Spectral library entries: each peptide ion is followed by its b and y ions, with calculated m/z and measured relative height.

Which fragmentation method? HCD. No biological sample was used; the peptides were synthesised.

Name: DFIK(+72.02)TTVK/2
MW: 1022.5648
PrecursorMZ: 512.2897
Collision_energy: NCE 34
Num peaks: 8
147.11 24 y1
246.18 8 y2
263.10 47 b2
347.23 16 y3
381.24 12 y6^2
448.28 36 y4
648.39 100 y5
761.48 73 y6

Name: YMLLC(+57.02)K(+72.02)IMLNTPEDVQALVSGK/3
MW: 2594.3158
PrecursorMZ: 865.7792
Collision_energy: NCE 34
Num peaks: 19
147.11 14 y1
204.13 6 y2
291.17 36 y3
390.23 17 y4
503.32 10 y5
571.81 5 y11^2
574.36 11 y6
622.33 4 y12^2
702.41 10 y7
801.48 11 y8
857.96 2 y16^2
916.51 7 y9
1045.55 7 y10
1142.61 100 y11
1153.09 3 b19^2
1238.63 3 b9
1243.65 21 y12
1357.70 19 y13
1470.78 20 y14

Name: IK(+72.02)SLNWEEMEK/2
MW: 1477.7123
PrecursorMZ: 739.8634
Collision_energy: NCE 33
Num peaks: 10
147.11 97 y1
276.16 43 y2
314.21 63 b2
401.24 40 b3
407.20 22 y3
536.24 20 y4
665.28 21 y5
851.36 21 y6
965.40 36 y7
1165.52 100 y9

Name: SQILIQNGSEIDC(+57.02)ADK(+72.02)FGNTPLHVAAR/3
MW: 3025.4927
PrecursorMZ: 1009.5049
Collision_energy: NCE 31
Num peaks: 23
175.12 93 y1
216.10 100 b2
246.16 11 y2
277.16 8 y5^2
317.19 22 y3
329.18 67 b3
416.26 20 y4
442.27 63 b4
518.29 3 y10^2
555.35 24 b5
666.40 8 y6
683.41 5 b6
691.88 11 y12^2
763.46 11 y7
864.51 2 y8
864.93 2 y15^2
922.44 98 y16^2
1035.57 23 y10
1070.55 2 b10
1115.53 11 y20^2
1183.63 6 b11
1306.13 7 b23^2
1349.67 5 y24^2